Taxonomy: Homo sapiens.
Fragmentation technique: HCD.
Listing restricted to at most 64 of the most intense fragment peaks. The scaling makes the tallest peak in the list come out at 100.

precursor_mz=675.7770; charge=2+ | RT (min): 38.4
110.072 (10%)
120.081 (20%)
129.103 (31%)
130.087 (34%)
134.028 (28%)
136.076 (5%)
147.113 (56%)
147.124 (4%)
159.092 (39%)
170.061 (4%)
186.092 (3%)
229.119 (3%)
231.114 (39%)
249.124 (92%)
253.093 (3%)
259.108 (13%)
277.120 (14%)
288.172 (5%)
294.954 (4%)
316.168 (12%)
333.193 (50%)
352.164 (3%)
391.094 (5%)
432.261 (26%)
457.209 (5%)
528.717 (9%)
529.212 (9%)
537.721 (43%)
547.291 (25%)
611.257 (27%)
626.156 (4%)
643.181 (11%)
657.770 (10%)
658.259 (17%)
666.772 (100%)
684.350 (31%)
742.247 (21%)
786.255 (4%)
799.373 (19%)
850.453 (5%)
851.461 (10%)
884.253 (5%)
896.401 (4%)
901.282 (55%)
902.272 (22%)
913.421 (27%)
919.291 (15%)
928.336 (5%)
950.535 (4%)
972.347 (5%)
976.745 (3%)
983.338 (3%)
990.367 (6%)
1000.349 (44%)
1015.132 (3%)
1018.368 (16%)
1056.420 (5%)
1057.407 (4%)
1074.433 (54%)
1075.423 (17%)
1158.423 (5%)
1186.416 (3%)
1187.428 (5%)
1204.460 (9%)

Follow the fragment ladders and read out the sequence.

The uncharged mass of the precursor at m/z 675.7770 (2+) is 1349.539 Da.

The y ladder begins at 19.018 (water plus a proton) and is read from the C-terminus:
y1 147.113: +128.095 = K
y2 333.193: +186.080 = W
y3 432.261: +99.068 = V
y4 547.291: +115.030 = D
y5 684.350: +137.059 = H
y6 799.373: +115.023 = D
y8 1074.433: +275.060 = a gap that may be C(+57.02) + D (this step gives no order)
Step from the final y ion to the whole peptide (MH+): 276.11 = a gap that may be E + F (this step gives no order)

b series (read from the N-terminus; start 1.007, a proton):
b2 277.120: +276.113 = a gap that may be E + F (this step gives no order)
b 919.291: +642.171 = an unassigned stretch
b 1018.368: +99.077 = V
Final b -> MH+ less water: 314.17 = a gap that may be K + W (this step gives no order)

Together the steps give [gap 276.113][gap 275.060]DHDVWK, with each open stretch written as its mass.

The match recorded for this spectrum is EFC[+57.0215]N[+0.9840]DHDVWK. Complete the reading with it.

Gap 276.113 -> EF (276.111)
Gap 275.060 -> C[+57.0215]N[+0.9840] (275.058)
Peptide mass: 1349.535 Da (calculated).

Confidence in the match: 99%
Fragment matches:
147.11	y_1
333.19	y_2
432.26	y_3
547.29	y_4
684.35	y_5
799.37	y_6
1074.43	y_8
537.72	y_8++
611.26	y_9++
277.12	b_2
919.29	b_7
1018.37	b_8
129.10	y_1-H2O
130.09	y_1-NH3
316.17	y_2-NH3
896.40	y_7-H2O
1056.42	y_8-H2O
1057.41	y_8-NH3
528.72	y_8-H2O++
529.21	y_8-NH3++
259.11	b_2-H2O
786.26	b_6-H2O
901.28	b_7-H2O
902.27	b_7-NH3
1000.35	b_8-H2O
249.12	a_2
990.37	a_8
666.77	prec-H2O++
253.09	internal DH
352.16	internal HDV
391.09	internal C[+57.0215]N[+0.9840]D
110.07	imm. H
120.08	imm. F
159.09	imm. W